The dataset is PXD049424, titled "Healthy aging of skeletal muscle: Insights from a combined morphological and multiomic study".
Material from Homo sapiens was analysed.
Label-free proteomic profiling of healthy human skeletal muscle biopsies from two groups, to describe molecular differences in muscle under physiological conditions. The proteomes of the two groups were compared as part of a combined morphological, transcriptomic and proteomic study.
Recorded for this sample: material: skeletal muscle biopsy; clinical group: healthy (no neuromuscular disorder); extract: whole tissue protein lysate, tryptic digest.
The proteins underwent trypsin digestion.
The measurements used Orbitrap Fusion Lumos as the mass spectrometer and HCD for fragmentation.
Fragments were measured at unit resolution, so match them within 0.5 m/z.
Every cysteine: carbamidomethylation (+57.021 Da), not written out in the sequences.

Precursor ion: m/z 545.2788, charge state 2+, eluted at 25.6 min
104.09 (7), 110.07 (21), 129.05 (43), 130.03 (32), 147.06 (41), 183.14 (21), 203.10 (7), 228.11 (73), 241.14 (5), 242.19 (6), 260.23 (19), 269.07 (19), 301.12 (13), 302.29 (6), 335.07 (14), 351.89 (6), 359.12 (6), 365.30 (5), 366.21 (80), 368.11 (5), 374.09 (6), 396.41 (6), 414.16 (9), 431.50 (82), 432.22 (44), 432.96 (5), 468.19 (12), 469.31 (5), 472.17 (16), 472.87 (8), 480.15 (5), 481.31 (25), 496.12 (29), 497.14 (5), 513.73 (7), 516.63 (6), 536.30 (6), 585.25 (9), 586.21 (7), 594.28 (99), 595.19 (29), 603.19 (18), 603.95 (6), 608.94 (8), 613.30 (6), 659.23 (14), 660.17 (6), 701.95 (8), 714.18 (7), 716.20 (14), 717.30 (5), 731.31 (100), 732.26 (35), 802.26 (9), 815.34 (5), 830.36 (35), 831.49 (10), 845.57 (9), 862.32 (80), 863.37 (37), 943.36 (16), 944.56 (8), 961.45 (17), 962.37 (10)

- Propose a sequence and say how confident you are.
  GAVMHYGNLK
Match confidence: 99%
Lower-ranked matches: none close

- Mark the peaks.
  y6 731.31 | y5 594.28 | y6++ 366.21 | y7 862.32 | b3 228.11 | b2 129.05 | y1 147.06 | y7 isotope 863.37 | y6 isotope 732.26 | b8 830.36 | y5 isotope 595.19 | b5 496.12 | y8++ 481.31 | imm(H) 110.07 | y2 260.23 | y8 961.45 | b9 943.36 | b6 659.23 | b7 716.20 | a5 468.19 | b8 isotope 831.49 | y8 isotope 962.37 | y4-NH3 414.16 | imm(M) 104.09 | y3 374.09 | precursor-H2O++ 536.30 | y9++ 516.63 | y2-H2O 242.19 | b4 359.12 | b6 isotope 660.17 | b7 isotope 717.30 | b5 isotope 497.14

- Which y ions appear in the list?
  y1, y2, y3, y5, y6, y7, y8 and y9.

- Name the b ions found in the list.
  b2, b3, b4, b5, b6, b7, b8 and b9.

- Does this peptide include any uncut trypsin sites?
  No.

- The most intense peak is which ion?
  m/z 731.31 is y6: the last 6 residues (HYGNLK), charge 1+.